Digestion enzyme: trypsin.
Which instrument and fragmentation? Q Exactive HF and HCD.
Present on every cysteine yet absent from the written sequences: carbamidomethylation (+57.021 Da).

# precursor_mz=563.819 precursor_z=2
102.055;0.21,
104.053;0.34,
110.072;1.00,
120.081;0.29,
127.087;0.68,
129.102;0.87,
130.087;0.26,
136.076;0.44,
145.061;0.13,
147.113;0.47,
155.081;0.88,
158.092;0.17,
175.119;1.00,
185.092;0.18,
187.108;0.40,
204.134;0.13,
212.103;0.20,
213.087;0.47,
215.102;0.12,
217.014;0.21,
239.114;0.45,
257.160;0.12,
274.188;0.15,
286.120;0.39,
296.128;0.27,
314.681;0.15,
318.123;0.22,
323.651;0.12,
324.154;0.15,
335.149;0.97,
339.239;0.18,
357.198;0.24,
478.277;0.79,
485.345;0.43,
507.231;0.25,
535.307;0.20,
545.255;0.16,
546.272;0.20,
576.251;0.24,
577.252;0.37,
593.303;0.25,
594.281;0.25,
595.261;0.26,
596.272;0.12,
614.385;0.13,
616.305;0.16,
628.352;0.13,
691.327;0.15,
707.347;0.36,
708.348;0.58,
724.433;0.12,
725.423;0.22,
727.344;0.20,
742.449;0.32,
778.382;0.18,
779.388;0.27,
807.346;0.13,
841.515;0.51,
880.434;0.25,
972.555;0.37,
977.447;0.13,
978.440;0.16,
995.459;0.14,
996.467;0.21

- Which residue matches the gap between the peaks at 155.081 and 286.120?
  The spacing comes out at 131.039. That corresponds to methionine (M), residue mass 131.040.

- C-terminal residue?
  The residue is lysine (K).

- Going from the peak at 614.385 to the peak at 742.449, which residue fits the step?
  The observed gap, 128.064, agrees with the residue mass of glutamine (Q), 128.059.

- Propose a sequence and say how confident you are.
  GPMVQEPLKK (99%)

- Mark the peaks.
  102.055 = imm E, 104.053 = imm M, 127.087 = a_2+, 129.102 = y_1-H2O+, 130.087 = y_1-NH3+, 147.113 = y_1+, 155.081 = b_2+, 286.120 = b_3+, 339.239 = int PLK, 485.345 = y_4+, 535.307 = y_9++, 614.385 = y_5+, 724.433 = y_6-H2O+, 725.423 = y_6-NH3+, 742.449 = y_6+, 841.515 = y_7+, 972.555 = y_8+

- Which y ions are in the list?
  y1, y4, y5, y6, y7, y8 and y9.